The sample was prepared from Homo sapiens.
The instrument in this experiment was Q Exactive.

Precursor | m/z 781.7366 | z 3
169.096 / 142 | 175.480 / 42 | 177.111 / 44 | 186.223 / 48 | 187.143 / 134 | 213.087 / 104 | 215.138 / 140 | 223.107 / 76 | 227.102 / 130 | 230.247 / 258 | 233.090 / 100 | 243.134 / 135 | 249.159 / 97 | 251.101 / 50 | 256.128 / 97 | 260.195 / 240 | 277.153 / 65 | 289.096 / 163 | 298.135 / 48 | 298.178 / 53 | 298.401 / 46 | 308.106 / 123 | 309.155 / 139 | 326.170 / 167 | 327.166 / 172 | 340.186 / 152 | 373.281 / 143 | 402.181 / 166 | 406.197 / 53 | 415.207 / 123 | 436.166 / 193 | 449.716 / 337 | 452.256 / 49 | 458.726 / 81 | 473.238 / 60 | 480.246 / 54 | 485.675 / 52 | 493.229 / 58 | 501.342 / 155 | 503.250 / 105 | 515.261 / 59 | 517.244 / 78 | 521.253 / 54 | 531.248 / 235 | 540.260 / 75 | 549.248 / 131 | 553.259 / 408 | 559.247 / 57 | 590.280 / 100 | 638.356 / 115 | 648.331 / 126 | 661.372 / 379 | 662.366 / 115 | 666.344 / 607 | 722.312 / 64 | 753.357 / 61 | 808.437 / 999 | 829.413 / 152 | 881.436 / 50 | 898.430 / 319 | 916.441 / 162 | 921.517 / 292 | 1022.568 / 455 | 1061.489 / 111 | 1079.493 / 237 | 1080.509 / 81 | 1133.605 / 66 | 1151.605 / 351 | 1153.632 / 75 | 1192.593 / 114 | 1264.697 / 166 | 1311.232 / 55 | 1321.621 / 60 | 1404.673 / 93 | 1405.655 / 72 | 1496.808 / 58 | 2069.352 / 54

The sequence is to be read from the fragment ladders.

The precursor ion (m/z 781.7366, charge 3+) has a neutral mass of 2342.188 Da.

Reading from the C-terminal end, the y series starts at water plus a proton (19.018):
y2 260.195: +241.177 = a gap that fits K + L/I (order open)
y3 373.281: +113.086 = L/I
y4 501.342: +128.061 = Q
y5 661.372: +160.030 = C(+57.02)
y6 808.437: +147.065 = F
y7 921.517: +113.080 = L/I
y8 1022.568: +101.051 = T
y9 1151.605: +129.037 = E
y10 1264.697: +113.092 = L/I
Last y -> MH+ (whole peptide): 1078.50 = a gap that this step does not resolve

Series: b; read from: N-terminus; start: a proton (1.007):
b2 169.096: +168.089 = a gap that fits A + P (order open)
b3 256.128: +87.032 = S
b4 327.166: +71.038 = A
b6 553.259: +226.093 = a gap that fits E + P (order open)
b7 666.344: +113.085 = L/I
b8 829.413: +163.069 = Y
b9 916.441: +87.028 = S
b10 1079.493: +163.052 = Y
b11 1192.593: +113.100 = L/I
b12 1321.621: +129.028 = E

Result: [168.089 Da]SA[226.093 Da]LYSYLETLFC(cam)QL[241.177 Da], incomplete where a mass is shown. L = Leu or Ile.

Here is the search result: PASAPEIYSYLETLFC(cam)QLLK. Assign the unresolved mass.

Gap 168.089 -> PA (168.090)
Gap 226.093 -> PE (226.095)
Gap 241.177 -> LK (241.179)
Peptide mass: 2342.187 Da (calculated).

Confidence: 99%
Assignments: 260.195 [y2], 373.281 [y3], 187.143 [y3++], 501.342 [y4], 661.372 [y5], 808.437 [y6], 921.517 [y7], 1022.568 [y8], 1151.605 [y9], 1264.697 [y10], 169.096 [b2], 256.128 [b3], 327.166 [b4], 553.259 [b6], 666.344 [b7], 829.413 [b8], 916.441 [b9], 1079.493 [b10], 1192.593 [b11], 1321.621 [b12], 1133.605 [y9-H2O], 309.155 [b4-H2O], 648.331 [b7-H2O], 898.430 [b9-H2O], 1061.489 [b10-H2O], 1404.673 [b13-H2O], 638.356 [a7], 215.138 [int. TL], 223.107 [int. YS-CO], 227.102 [int. PE], 233.090 [int. YS-H2O], 243.134 [int. EI], 249.159 [int. IY-CO], 251.101 [int. YS], 277.153 [int. IY], 289.096 [int. C(cam)Q], 298.135 [int. APE], 308.106 [int. FC(cam)], 340.186 [int. PEI], 402.181 [int. C(cam)QL], 406.197 [int. EIY], 436.166 [int. FC(cam)Q], 493.229 [int. EIYS], 503.250 [int. PEIY], 515.261 [int. C(cam)QLL], 549.248 [int. LFC(cam)Q], 590.280 [int. PEIYS], 662.366 [y5 iso1], 1080.509 [b10 iso1], 1405.655 [b13-H2O iso1]